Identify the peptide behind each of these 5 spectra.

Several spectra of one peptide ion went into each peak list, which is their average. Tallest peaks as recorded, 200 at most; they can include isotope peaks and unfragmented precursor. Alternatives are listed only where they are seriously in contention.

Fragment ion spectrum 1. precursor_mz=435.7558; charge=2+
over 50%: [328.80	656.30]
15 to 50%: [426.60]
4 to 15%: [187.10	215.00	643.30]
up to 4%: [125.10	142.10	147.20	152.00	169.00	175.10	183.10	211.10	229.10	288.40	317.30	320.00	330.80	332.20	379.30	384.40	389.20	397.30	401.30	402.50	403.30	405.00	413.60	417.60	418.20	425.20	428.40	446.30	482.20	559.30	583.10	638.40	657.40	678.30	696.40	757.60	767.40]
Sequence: LTPIEAAR [very likely, 90%]
Share of listed intensity explained: 88% | Protein's organism: Escherichia coli
Fragment matches:
328.80  y6(2+)
656.30  y6
426.60  p-H2O(2+)
215.00  b2
187.10  a2
446.30  y4
425.20  b4
657.40  y6 M+1
229.10  y2-NH3

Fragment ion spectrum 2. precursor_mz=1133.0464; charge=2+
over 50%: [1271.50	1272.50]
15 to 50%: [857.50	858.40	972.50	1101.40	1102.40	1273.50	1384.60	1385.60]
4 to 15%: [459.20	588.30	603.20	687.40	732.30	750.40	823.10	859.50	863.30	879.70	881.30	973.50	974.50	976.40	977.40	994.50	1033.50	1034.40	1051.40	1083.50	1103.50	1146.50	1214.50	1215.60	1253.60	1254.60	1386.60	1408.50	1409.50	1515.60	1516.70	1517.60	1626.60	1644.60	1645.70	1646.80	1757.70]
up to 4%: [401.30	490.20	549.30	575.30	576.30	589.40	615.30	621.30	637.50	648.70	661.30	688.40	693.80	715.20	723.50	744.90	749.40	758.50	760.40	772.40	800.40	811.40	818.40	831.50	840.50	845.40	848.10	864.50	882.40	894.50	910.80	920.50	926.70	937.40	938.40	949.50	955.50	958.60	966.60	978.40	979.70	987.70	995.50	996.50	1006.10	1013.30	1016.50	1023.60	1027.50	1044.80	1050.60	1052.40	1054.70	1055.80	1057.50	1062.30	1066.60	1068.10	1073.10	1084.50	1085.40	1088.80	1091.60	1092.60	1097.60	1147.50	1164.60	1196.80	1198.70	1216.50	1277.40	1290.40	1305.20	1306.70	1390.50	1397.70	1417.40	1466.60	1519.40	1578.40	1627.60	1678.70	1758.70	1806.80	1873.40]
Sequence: GYATDIEMIGIEDGIVEFHR [near certain, 99%]
Share of listed intensity explained: 69% | Protein's organism: Escherichia coli
Fragment matches:
1271.50  y11
1272.50  y11 M+1
857.50  y7
1101.40  y9
1384.60  y12
858.40  y7 M+1
1385.60  y12 M+1
1102.40  y9 M+1
972.50  y8
1515.60  y13
1644.60  y14
1214.50  y10
1516.70  y13 M+1
1645.70  y14 M+1
973.50  y8 M+1
687.40  y5
976.40  b9-H2O
1215.60  y10 M+1
863.30  b8-H2O
881.30  b8
994.50  b9
459.20  y3
588.30  y4
1253.60  y11-H2O
732.30  b7-H2O
1083.50  y9-H2O
1408.50  b13
1409.50  b13 M+1
977.40  b9-H2O M+1
1051.40  b10
603.20  b6-H2O
1033.50  b10-H2O
1757.70  y15
1146.50  b11-H2O
995.50  b9 M+1
882.40  b8 M+1
800.40  y6
1758.70  y15 M+1
1164.60  b11
621.30  b6
688.40  y5 M+1
1806.80  b17
1147.50  b11-H2O M+1
490.20  b5-H2O
1052.40  b10 M+1
1390.50  b13-H2O

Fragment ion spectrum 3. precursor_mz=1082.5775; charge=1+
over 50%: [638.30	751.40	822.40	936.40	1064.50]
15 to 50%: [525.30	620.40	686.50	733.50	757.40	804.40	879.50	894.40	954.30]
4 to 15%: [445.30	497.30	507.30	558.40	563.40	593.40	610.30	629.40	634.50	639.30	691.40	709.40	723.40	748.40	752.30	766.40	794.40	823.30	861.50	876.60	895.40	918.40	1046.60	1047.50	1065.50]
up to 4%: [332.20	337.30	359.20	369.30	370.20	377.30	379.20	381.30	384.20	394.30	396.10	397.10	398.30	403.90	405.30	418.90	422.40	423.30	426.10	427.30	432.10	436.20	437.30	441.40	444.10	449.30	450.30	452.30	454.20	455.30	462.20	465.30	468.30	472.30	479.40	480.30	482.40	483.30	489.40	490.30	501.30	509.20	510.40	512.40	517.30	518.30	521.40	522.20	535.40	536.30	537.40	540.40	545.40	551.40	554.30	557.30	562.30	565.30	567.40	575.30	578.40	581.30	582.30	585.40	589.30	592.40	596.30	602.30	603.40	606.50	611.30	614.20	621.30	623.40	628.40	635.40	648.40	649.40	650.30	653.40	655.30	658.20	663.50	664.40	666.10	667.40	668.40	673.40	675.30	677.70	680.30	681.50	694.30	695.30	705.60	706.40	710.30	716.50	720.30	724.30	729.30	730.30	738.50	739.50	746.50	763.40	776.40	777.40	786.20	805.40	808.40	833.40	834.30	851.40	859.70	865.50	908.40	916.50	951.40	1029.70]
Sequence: MGHAGAIIAGGK [near certain, 99%]
Share of listed intensity explained: 69% | Protein's organism: Escherichia coli
Fragment matches:
822.40  b9
751.40  b8
638.30  b7
1064.50  p-H2O
936.40  b11
879.50  b10
894.40  y10
757.40  y9
525.30  b6
620.40  b7-H2O
686.50  y8
733.50  b8-H2O
804.40  b9-H2O
723.40  a8
610.30  a7
823.30  b9 M+1
507.30  b6-H2O
794.40  a9
558.40  y6
752.30  b8 M+1
895.40  y10 M+1
639.30  b7 M+1
621.30  b7-H2O M+1
805.40  b9-H2O M+1

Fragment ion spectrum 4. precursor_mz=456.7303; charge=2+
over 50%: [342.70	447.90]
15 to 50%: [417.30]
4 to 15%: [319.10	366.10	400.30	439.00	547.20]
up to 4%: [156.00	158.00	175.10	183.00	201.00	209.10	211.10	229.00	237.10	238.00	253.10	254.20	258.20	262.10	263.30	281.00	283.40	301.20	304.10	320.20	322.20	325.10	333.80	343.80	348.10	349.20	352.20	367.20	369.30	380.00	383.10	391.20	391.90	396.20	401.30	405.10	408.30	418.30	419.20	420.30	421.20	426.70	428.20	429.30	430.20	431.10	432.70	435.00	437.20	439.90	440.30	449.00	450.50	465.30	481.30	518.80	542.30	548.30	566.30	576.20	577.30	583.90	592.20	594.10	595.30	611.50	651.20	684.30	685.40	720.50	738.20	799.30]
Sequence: LDHVEGSR [near certain, 99%]
Share of listed intensity explained: 75% | Protein's organism: Escherichia coli
Fragment matches:
447.90  p-H2O(2+)
342.70  y6(2+)
547.20  y5
400.30  y7(2+)
366.10  b3
319.10  y3
594.10  b5
348.10  b3-H2O
684.30  y6
548.30  y5 M+1
367.20  b3 M+1
685.40  y6 M+1

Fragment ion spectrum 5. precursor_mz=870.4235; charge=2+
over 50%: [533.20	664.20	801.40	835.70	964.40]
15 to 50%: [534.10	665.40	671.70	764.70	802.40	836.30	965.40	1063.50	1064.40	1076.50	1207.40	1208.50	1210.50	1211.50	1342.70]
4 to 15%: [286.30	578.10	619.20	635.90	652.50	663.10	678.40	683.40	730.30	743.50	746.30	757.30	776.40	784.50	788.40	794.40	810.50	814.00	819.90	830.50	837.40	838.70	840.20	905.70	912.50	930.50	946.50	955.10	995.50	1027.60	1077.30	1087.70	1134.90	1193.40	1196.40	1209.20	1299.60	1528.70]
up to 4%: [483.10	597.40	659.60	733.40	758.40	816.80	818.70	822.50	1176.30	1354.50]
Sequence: LVGEMFVYHMPFNR [near certain, 99%]
Share of listed intensity explained: 59% | Protein's organism: Escherichia coli
Fragment matches:
964.40  y7
533.20  y4
801.40  y6
664.20  y5
1207.40  b10
764.70  y12(2+)
1210.50  y9
965.40  y7 M+1
1076.50  b9
1208.50  b10 M+1
802.40  y6 M+1
671.70  y10(2+)
1063.50  y8
534.10  y4 M+1
1211.50  y9 M+1
814.00  y13(2+)
1077.30  b9 M+1
1193.40  y9-NH3
776.40  b7

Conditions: Organism: Escherichia coli. The fragments were produced by CID. The fragment scans are low resolution (about ±0.5 m/z).